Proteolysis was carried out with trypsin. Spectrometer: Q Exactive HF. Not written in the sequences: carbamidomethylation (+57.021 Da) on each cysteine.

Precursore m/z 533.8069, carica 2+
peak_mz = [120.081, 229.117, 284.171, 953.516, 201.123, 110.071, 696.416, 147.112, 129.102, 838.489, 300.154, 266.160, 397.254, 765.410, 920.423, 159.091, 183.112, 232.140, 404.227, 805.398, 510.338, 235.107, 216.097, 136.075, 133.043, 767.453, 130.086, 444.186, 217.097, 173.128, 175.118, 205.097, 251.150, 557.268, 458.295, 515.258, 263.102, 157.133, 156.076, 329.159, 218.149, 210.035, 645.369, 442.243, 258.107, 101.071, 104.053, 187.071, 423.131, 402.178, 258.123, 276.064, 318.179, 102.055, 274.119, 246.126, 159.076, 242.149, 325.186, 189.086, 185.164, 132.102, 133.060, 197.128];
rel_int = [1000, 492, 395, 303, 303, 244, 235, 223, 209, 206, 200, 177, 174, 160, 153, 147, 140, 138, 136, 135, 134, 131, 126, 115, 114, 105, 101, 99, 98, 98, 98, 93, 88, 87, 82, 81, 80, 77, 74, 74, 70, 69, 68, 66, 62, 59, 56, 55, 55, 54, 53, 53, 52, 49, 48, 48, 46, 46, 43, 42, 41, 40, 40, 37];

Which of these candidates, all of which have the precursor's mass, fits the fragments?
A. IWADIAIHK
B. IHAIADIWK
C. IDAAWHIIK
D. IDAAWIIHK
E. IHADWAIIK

Answer: D

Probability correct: 99%
Labelled peaks:
110.071  imm. H
129.102  y1-H2O
130.086  y1-NH3
147.112  y1
159.091  imm. W
201.123  a2
229.117  b2
258.107  int(DAA)
266.160  y2-H2O
284.171  y2
300.154  b3
329.159  int(AAW)
397.254  y3
442.243  int(AAWI)
444.186  int(DAAW)
510.338  y4
557.268  b5
696.416  y5
767.453  y6
838.489  y7
953.516  y8